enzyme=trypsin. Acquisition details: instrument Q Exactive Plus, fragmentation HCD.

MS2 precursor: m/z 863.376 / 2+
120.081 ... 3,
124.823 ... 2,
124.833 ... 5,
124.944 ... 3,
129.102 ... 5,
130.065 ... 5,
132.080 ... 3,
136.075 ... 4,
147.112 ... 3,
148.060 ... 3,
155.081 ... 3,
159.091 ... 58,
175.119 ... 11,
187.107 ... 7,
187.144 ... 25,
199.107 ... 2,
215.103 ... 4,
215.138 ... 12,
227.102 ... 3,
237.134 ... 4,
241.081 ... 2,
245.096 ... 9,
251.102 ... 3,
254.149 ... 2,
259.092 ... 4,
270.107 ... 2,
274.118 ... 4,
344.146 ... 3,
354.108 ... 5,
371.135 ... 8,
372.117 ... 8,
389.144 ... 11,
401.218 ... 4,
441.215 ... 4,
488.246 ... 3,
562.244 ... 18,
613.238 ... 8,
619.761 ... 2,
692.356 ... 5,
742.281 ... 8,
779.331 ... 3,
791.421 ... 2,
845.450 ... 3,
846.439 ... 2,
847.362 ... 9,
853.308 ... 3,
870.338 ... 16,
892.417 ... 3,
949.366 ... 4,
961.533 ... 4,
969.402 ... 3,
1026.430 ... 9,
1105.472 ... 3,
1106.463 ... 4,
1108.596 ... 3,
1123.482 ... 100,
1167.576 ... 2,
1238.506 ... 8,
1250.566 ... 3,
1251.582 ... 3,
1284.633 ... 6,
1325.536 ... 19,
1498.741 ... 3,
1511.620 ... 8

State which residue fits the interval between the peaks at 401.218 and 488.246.
Difference 87.028, in line with serine (S) (residue mass 87.032).

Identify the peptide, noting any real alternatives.
TLWSDPGVQEC(cam)YDR, 0.90

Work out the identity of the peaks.
y1 = 175.119 | y4 = 613.238 | y5 = 742.281 | y6 = 870.338 | y7 = 969.402 | y8 = 1026.430 | y9 = 1123.482 | y9++ = 562.244 | y10 = 1238.506 | y10++ = 619.761 | y11 = 1325.536 | y12 = 1511.620 | b2 = 215.138 | b3 = 401.218 | b4 = 488.246 | y6-NH3 = 853.308 | y9-H2O = 1105.472 | y9-NH3 = 1106.463 | a2 = 187.144 | int(PG) = 155.081 | int(PGV) = 254.149 | int(DPG) = 270.107 | int(WS) = 274.118 | int(WSD-H2O) = 371.135 | int(WSD) = 389.144 | Y immonium = 136.075 | W immonium = 159.091

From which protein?
Guanine nucleotide-binding protein subunit alpha-11 (Gna11, P21278), residues 134 to 147.